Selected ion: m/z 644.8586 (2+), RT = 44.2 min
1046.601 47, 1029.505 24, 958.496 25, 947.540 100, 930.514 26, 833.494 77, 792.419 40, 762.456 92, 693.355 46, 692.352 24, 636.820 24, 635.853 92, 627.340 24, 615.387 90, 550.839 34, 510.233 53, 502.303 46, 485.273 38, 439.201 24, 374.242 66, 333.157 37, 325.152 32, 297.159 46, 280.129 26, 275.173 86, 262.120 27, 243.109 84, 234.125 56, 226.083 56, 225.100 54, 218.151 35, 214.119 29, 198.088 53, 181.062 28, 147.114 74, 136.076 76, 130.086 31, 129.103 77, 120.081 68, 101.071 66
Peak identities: 947.540 is y9, 762.456 is y7, 635.853 is p-H2O^2, 615.387 is y6, 275.173 is y3, 243.109 is b2, 129.103 is y1-H2O, 833.494 is y8, 147.114 is y1, 120.081 is imm F, 374.242 is y4, 101.071 is a1, 226.083 is b2-NH3, 225.100 is b2-H2O, 510.233 is b5-NH3, 1046.601 is y10, 502.303 is y5, 485.273 is y5-NH3, 333.157 is internal-NAF, 218.151 is y2, 325.152 is b3-NH3, 130.086 is y1-NH3, 214.119 is internal-NV, 930.514 is y9-NH3, 439.201 is b4-NH3
Peptide candidates:
1. QNVNAFLQVGAK: 0.99
Calculated monoisotopic mass: 1287.6935 Da
Mass error: +7.1 ppm
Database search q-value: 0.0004
From protein: Non-selective voltage-gated ion channel 1 (POR1, P04840)
Protein positions: 194-205
Species: Saccharomyces cerevisiae
Measured neutral mass: 1287.703 Da
Residues the ladder does not order: Q1-N2

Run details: In terms of species, the sample is from Saccharomyces cerevisiae. Percoll-gradient purified mitochondria from YPGlyA-grown cells, guanidine lysis, acetone precipitation, tryptic digestion; Evosep One with Orbitrap Exploris 480, DDA positive mode; searches include phosphoadenosine (HKSTY) and phosphorylation variable modifications. The sample: material: mitochondria; genotype: fmp40 deletion; method: Orbitrap Exploris 480, DDA positive mode. Cleaved with trypsin. Fragmentation method: HCD.